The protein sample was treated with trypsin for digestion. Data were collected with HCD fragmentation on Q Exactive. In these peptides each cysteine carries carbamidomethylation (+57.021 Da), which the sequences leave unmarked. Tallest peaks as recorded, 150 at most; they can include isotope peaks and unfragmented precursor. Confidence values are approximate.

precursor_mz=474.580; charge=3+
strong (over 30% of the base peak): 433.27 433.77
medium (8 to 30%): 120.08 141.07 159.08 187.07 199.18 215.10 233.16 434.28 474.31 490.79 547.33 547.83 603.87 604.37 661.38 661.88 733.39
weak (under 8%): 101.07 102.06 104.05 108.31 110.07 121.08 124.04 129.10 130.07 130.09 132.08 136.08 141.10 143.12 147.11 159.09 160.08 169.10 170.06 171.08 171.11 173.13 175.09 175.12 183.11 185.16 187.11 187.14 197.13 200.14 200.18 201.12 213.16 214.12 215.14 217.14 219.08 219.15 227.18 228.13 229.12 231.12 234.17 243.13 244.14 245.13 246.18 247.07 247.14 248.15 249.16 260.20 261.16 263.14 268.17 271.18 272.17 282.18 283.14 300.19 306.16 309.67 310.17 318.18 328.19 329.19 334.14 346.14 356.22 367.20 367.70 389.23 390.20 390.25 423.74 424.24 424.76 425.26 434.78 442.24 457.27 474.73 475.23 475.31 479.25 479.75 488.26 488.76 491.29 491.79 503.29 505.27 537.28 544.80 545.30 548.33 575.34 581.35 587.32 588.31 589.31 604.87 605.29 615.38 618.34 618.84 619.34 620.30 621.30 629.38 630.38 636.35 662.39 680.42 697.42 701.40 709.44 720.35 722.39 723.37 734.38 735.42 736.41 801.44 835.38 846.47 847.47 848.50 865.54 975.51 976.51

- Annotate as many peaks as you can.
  [(147.11, "y1"), (505.27, "y4"), (620.30, "y5"), (733.39, "y6"), (367.20, "y6++"), (846.47, "y7"), (423.74, "y7++"), (975.51, "y8"), (488.26, "y8++"), (544.80, "y9++"), (618.34, "y10++"), (187.07, "b2"), (334.14, "b3"), (129.10, "y1-H2O"), (130.09, "y1-NH3"), (479.25, "y8-H2O++"), (159.08, "a2"), (356.22, "internal LEI"), (503.29, "internal FLEI"), (102.06, "Imm-E"), (120.08, "Imm-F"), (121.08, "Imm-F 13C"), (160.08, "a2 13C"), (367.70, "y6++ 13C"), (424.24, "y7++ 13C"), (479.75, "y8-H2O++ 13C"), (488.76, "y8++ 13C"), (545.30, "y9++ 13C"), (618.84, "y10++ 13C"), (619.34, "y10++ 13C2"), (734.38, "y6 13C"), (847.47, "y7 13C"), (976.51, "y8 13C")]

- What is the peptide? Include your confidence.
  GEFLEILDDSRK (99%)